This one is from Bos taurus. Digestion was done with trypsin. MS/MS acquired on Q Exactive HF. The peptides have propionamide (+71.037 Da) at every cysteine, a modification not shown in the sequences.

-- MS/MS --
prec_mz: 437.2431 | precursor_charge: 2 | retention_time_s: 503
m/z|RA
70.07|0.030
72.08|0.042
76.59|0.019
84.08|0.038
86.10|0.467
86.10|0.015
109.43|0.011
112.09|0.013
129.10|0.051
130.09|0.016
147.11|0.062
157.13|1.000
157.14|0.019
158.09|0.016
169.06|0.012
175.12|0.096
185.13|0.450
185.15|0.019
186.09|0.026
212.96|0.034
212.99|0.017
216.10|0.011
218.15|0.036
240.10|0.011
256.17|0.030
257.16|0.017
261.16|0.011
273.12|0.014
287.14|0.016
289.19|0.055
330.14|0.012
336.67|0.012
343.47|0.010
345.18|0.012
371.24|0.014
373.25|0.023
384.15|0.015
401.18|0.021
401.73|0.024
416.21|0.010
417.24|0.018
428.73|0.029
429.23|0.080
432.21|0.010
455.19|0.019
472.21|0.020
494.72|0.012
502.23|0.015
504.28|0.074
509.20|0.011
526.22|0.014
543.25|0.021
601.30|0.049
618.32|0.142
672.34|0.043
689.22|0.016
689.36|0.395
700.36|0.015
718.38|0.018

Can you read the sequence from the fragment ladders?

Precursor (2+) at m/z 437.2431: neutral mass 872.472 Da.

y-ion ladder, read starting at the C-terminus, from H2O plus a proton (19.018):
y1 147.11: +128.09 = K
y2 218.15: +71.04 = A
y3 289.19: +71.04 = A
y4 417.24: +128.05 = Q
y5 504.28: +87.04 = S
y6 618.32: +114.04 = N
y7 689.36: +71.04 = A
End of the y ladder to MH+: 184.12 = a mass that would fit A + L/I

b series, read from the N-terminus, beginning at a proton (1.007):
b2 185.13: +184.12 = a mass that would fit A + L/I
b3 256.17: +71.04 = A

Together the steps give [184.12 Da]ANSQAAK, with each open stretch written as its mass.

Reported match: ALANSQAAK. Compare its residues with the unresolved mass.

AL accounts for the 184.12 gap (calc. 184.121).
Peptide mass: 872.472 Da (calculated).

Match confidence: almost certain
Peak assignments: immonium K-17 at 84.08, immonium L/I at 86.10, y1-18 at 129.10, y1-17 at 130.09, y1 at 147.11, a2 at 157.13, int. AN-28 at 158.09, b2 at 185.13, int. AN at 186.09, int. SQ at 216.10, y2 at 218.15, b3 at 256.17, int. ANS at 273.12, int. SQA at 287.14, y3 at 289.19, int. NSQ at 330.14, y7-17^2 at 336.67, y7^2 at 345.18, int. ANSQ at 401.18, y8^2 at 401.73, y4 at 417.24, parent-17^2 at 428.73, y5 at 504.28, y6-17 at 601.30, y6 at 618.32, y7-17 at 672.34, y7 at 689.36